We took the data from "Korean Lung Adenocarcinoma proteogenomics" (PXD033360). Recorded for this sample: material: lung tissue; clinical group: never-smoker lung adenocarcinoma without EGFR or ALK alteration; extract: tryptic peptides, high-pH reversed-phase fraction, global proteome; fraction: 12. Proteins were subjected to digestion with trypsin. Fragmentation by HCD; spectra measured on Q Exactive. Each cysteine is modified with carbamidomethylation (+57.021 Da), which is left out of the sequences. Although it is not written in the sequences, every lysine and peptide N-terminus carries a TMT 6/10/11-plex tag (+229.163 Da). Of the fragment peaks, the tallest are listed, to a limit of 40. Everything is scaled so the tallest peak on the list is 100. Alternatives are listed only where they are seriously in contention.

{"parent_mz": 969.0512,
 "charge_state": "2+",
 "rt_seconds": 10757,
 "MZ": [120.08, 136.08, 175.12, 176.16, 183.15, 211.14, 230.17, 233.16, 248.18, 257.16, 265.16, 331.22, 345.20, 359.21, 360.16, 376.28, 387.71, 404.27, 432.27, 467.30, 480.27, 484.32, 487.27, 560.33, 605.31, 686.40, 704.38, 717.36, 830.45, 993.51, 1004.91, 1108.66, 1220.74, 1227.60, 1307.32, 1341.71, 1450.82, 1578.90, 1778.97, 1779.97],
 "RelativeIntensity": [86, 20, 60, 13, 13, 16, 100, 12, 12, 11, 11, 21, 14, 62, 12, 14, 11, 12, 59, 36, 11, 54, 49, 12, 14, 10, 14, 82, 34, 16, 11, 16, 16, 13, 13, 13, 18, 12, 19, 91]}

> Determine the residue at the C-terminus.
Arginine [R].

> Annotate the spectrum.
mz,ion
175.12,y1 +R
484.32,y4 +PLV
1220.74,y10
1450.82,y12 +TE
1578.90,y13 +Q
359.21,b1 +E
487.27,b2 +Q
717.36,b4 +TE
830.45,b5 +I
993.51,b6 +Y
1227.60,b8 +SF
257.16,y2-NH3
467.30,y4-NH3
331.22,a1
560.33,a3
183.15,int IP-CO
211.14,int IP
120.08,Imm-F
136.08,Imm-Y
230.17,cleaved tag

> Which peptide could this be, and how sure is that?
  EQTEIYSFLIPLVR (firm, 99%)

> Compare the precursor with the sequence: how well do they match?
The m/z calculates to 969.0509, so the error is +0.3 ppm.

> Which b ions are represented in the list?
b1, b2, b4, b5, b6 and b8.

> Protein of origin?
Neurobeachin-like protein 1 (NBEAL1, Q6ZS30), residues 1628 to 1641.

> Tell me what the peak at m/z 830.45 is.
The ion b5 gives the peak at m/z 830.45; it corresponds to the first 5 residues (EQTEI), charge 1+.